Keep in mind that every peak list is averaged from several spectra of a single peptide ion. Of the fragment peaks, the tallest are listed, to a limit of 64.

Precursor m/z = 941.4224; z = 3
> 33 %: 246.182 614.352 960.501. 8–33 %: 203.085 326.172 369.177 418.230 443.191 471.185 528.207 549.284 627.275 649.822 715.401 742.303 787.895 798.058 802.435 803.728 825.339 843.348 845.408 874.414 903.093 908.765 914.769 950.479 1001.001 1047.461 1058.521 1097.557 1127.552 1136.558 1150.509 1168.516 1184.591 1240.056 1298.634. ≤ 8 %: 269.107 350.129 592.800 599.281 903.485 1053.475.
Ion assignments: 246.182 [y_2 +VK]; 418.230 [y_4 +GD]; 614.352 [y_6 +PV]; 715.401 [y_7 +T]; 802.435 [y_8 +S]; 903.485 [y_9 +T]; 960.501 [y_10 +G]; 1097.557 [y_11 +H]; 549.284 [y_11(2+)]; 1184.591 [y_12 +S]; 592.800 [y_12(2+)]; 1298.634 [y_13 +N]; 649.822 [y_13(2+)]; 787.895 [y_15(2+) +YL]; 845.408 [y_16(2+) +D]; 950.479 [y_18(2+) +PI]; 203.085 [b_2 +MA]; 471.185 [b_4 +MH]; 528.207 [b_5 +G]; 627.275 [b_6 +V]; 742.303 [b_7 +D]; 1127.552 [y_22-98(2+)]; 825.339 [b_8-98]; 1150.509 [b_11-98]; 1240.056 [b_24-98(2+)]; 443.191 [a_4]; 599.281 [a_6]; 908.765 [precursor-98(3+)]; 269.107 [internal-MH]; 326.172 [internal-PID]; 369.177 [internal-PVGD]
Assignment: MAMHGVDT(+79.97)PIDYLNSHGTSTPVGDVK
Assignment confidence: 98%
Mods: phosphorylation on T8; Explained intensity: 80%; Source protein: 3-oxoacyl-[acyl-carrier-protein] synthase 1 (fabB, P0A953); Position in protein: 283-308; Taxon: Escherichia coli; Order not shown by the fragments: M1-A2, M3-H4, P9-I10, Y12-L13, P21-V22, G23-D24, V25-K26

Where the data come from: Biological source: Escherichia coli. Peptide fragmentation: HCD.